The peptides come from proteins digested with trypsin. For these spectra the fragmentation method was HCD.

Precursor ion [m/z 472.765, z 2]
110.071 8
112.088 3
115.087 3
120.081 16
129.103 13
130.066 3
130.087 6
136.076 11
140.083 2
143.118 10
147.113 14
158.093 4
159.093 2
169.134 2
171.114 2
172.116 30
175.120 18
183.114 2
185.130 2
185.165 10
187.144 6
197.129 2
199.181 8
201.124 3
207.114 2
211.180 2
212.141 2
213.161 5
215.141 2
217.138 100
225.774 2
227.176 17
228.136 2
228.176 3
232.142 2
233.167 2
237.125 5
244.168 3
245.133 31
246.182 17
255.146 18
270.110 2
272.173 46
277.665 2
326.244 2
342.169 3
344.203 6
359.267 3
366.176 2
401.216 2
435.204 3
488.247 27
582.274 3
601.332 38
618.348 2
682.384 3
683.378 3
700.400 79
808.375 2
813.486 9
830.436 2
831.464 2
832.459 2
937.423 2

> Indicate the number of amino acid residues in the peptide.
It has 8 residues.

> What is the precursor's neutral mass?
It is 943.515 Da, since (m/z − 1.00728) × 2 gives that value.

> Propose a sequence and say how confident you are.
1) MIVLSEPR, 99%

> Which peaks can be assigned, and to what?
  112.088 imm. R-NH3
  158.093 y1-NH3
  175.120 y1
  183.114 int. LS-H2O
  185.165 int. IV-CO
  201.124 int. LS
  213.161 int. IV
  217.138 a2
  245.133 b2
  255.146 y2-NH3
  272.173 y2
  326.244 int. IVL
  344.203 b3
  401.216 y3
  488.247 y4
  601.332 y5
  682.384 y6-H2O
  683.378 y6-NH3
  700.400 y6
  813.486 y7